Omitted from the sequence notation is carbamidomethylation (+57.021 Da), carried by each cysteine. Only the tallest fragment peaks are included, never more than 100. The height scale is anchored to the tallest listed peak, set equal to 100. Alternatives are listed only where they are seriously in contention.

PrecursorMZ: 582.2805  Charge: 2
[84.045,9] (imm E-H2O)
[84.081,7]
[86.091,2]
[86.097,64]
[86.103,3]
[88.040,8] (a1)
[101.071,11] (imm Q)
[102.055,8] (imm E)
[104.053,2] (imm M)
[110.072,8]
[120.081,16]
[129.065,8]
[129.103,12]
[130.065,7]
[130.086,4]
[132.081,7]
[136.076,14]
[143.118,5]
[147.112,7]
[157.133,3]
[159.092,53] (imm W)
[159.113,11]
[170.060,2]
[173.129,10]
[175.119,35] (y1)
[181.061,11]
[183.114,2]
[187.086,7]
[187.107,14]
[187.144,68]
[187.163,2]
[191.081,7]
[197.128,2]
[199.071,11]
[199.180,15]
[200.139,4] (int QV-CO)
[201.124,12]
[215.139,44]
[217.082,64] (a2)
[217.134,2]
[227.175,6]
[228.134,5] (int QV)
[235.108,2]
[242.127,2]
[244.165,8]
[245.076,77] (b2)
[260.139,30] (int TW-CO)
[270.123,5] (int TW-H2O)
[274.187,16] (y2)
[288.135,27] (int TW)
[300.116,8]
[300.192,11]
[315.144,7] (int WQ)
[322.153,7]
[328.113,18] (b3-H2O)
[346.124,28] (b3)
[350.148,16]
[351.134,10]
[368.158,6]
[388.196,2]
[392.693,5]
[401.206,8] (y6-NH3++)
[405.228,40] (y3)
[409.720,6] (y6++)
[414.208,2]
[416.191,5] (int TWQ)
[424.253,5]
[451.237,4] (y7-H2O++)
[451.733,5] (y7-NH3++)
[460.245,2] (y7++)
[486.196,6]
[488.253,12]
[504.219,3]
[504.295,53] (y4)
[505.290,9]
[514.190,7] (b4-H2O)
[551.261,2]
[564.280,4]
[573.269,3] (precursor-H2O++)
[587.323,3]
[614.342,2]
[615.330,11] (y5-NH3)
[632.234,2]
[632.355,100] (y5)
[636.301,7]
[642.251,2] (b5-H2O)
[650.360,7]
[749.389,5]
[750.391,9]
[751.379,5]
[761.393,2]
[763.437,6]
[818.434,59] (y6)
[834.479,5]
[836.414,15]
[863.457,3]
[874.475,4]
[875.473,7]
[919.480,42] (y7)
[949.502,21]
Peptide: DETWQVMVR
How sure: near certain, 99%
Mods: none; Calculated monoisotopic mass: 1162.5441 Da; Bonds covered: 7 of 8; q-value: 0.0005; Source protein: NADP-dependent oxidoreductase domain-containing protein (PSYICH_LOCUS8373, A0A9P0GEQ4); Taxon: Psylliodes chrysocephalus; Measured neutral mass: 1162.546 Da; Stretches of unproven order: D1-E2

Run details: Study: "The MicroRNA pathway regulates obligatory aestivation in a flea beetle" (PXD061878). The sample was sourced from Psylliodes chrysocephalus. The sample: material: whole body, adult females (pool of 4). Enzyme: trypsin. Instrument: Q Exactive, HCD.